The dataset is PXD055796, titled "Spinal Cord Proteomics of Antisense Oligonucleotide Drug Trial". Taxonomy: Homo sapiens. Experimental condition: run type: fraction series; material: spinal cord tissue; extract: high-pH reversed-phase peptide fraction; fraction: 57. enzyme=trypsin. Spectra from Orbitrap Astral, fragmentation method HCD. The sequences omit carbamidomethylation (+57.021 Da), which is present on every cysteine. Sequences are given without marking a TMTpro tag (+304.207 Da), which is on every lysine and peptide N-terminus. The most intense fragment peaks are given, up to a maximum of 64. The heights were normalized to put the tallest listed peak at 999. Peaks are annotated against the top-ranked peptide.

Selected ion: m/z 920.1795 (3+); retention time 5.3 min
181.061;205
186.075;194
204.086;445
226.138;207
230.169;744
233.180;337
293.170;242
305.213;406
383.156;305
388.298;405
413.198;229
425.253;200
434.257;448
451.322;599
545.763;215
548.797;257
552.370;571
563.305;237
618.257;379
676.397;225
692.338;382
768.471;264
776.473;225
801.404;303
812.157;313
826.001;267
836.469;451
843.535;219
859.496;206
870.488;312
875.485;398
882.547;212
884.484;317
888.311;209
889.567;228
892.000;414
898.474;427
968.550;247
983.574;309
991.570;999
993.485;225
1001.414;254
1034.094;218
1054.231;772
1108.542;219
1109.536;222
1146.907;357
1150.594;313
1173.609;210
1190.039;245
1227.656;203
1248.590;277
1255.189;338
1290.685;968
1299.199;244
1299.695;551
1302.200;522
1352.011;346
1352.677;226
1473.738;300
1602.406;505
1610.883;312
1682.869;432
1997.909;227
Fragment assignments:
- 305.21: intact tag
- 434.26: b1
- 451.32: y1
- 552.37: y2
- 563.31: b2
- 692.34: b3
- 776.47: y9(2+)
- 826.00: y10(2+)
- 875.49: b11-H2O(2+)
- 884.48: b11(2+)
- 983.57: y13(2+)
- 991.57: y6
- 1034.09: y14(2+)
- 1108.54: b7
Sequences that fit:
- EEETSIDVAGKPNEVTK (0.99)
Modified residues: only the fixed ones; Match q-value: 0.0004; Protein match: Monocarboxylate transporter 1 (SLC16A1, P53985); Position in protein: 463-479; Neutral mass: 2757.517 Da; Residues the ladder does not order: S5-D7, A9-K11, P12-V15